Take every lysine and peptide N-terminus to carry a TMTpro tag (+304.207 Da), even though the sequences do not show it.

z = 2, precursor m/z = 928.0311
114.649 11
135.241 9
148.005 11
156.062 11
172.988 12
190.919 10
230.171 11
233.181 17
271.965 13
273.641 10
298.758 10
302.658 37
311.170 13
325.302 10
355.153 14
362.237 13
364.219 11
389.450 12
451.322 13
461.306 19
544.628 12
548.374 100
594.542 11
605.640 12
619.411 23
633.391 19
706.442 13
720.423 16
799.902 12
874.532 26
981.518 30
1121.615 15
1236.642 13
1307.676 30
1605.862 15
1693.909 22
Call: GVTASSSSPASAPK
Match confidence: confident, 99%
PTMs: only the fixed ones | Molecular formula: C67[13C]14H137N17[15N]4O27 | Bond coverage: 9 of 13 | Protein match: Neural cell adhesion molecule 1 (Ncam1, P13595) | Species: Mus musculus
Fragment matches:
  362.237 b1
  451.322 y1
  461.306 b2
  548.374 y2
  619.411 y3
  633.391 b4
  706.442 y4
  720.423 b5
  874.532 y6
  981.518 b8
  1236.642 b11
  1307.676 b12

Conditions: The sample was taken from Mus musculus. Sample conditions: material: whole brain. enzyme=trypsin. Mass spectrometer: Q Exactive HF-X. Fragmentation method: HCD.